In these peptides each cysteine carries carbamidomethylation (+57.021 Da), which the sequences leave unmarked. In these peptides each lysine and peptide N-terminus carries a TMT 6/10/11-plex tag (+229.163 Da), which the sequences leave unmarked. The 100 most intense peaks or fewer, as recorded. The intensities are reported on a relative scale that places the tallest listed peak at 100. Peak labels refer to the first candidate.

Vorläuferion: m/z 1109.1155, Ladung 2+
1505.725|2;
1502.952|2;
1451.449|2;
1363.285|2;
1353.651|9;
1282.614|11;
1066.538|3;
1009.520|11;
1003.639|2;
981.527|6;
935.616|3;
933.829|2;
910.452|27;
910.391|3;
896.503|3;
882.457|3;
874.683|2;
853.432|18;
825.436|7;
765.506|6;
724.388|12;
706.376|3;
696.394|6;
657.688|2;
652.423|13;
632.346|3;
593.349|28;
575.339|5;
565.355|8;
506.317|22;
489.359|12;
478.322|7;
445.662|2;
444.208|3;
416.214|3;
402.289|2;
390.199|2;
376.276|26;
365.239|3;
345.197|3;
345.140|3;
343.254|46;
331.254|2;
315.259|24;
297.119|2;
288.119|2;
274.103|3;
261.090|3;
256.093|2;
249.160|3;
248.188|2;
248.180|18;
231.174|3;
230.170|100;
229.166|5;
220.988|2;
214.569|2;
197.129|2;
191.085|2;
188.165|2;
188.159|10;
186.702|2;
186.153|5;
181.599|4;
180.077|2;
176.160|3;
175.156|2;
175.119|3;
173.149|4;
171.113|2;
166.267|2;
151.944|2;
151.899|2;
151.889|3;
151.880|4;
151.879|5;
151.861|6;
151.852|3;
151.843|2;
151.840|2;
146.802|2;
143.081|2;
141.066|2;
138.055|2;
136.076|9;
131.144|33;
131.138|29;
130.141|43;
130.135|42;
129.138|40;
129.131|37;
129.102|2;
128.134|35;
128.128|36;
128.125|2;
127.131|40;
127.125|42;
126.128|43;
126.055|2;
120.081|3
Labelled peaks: 376.276 y1 | 489.359 y2 | 652.423 y3 | 765.506 y4 | 935.616 y6 | 343.254 b1 | 506.317 b2 | 593.349 b3 | 724.388 b4 | 853.432 b5 | 910.452 b6 | 1009.520 b7 | 1066.538 b8 | 1282.614 b10 | 1353.651 b11 | 575.339 b3-H2O | 706.376 b4-H2O | 315.259 a1 | 478.322 a2 | 565.355 a3 | 696.394 a4 | 825.436 a5 | 882.457 a6 | 981.527 a7 | 171.113 int. AV | 256.093 int. GTD-H2O | 261.090 int. ME | 274.103 int. GTD | 288.119 int. TDA | 345.140 int. GTDA | 136.076 immonium Y | 230.170 tag ion | 126.128 tag reporter | 127.125 tag reporter | 127.131 tag reporter | 128.125 tag reporter | 128.128 tag reporter | 128.134 tag reporter | 129.131 tag reporter | 129.138 tag reporter | 130.135 tag reporter | 130.141 tag reporter | 131.138 tag reporter | 131.144 tag reporter | 231.174 tag ion M+1
Call: LYSMEGVGTDAVIYLK (0.99)
Mods: only the fixed ones | Formula: C96[13C]8H167N19[15N]2O29S | Share of listed intensity explained: 84% | Bond coverage: 14 of 15 | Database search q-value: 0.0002 | From protein: Protein-serine/threonine kinase (Pdk3, A6IPZ9) | Observed mass: 2216.216 Da

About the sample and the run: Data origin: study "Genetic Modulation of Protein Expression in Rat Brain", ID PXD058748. Source species: Rattus norvegicus. The sample: material: whole brain. The proteins were cleaved with trypsin. The mass spectrometer used was Orbitrap Fusion, with HCD as the fragmentation method.